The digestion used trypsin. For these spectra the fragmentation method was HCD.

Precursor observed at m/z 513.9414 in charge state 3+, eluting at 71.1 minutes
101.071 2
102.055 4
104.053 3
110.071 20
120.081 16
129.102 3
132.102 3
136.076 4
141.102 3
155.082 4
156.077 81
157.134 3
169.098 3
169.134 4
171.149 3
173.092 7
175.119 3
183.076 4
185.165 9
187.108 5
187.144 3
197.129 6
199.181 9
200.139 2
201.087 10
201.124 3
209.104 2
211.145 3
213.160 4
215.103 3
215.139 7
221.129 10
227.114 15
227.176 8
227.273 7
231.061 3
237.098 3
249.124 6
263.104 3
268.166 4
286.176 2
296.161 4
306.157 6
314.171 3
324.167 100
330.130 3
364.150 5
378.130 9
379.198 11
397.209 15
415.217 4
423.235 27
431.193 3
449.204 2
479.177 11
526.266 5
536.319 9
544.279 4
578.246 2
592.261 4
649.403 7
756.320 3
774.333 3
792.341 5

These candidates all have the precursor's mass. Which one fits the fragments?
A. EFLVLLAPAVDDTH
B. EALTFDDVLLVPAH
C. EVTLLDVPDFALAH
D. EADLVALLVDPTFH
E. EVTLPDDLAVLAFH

EALTFDDVLLVPAH, option B. The number of matched b and y ions is 2 for A, 10 for B, 2 for C, 2 for D and 1 for E.

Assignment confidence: firm, 99%
Peak labels:
mz,ion
324.167,y3
156.077,y1
423.235,y4
110.071,imm. H
120.081,imm. F
227.114,y2
397.209,b4-H2O
479.177,internal TFDD
201.087,b2
221.129,internal TF-CO
536.319,y5
378.130,internal FDD
199.181,internal LL-CO
185.165,internal VL-CO
227.176,internal LL
173.092,a2
215.139,internal LT
649.403,y6
306.157,y3-H2O
249.124,internal TF
197.129,internal VP
364.150,internal TFD
187.108,internal DV-CO
792.341,b7
102.055,a1
213.160,internal VL
268.166,internal VPA
169.134,internal VP-CO
415.217,b4
296.161,b3-H2O
544.279,b5-H2O
183.076,b2-H2O
169.098,internal PA
263.104,internal FD
187.144,internal LT-CO
141.102,internal PA-CO
774.333,b7-H2O
314.171,b3
231.061,internal DD
215.103,internal DV
330.130,internal DDV
209.104,y2-H2O
286.176,a3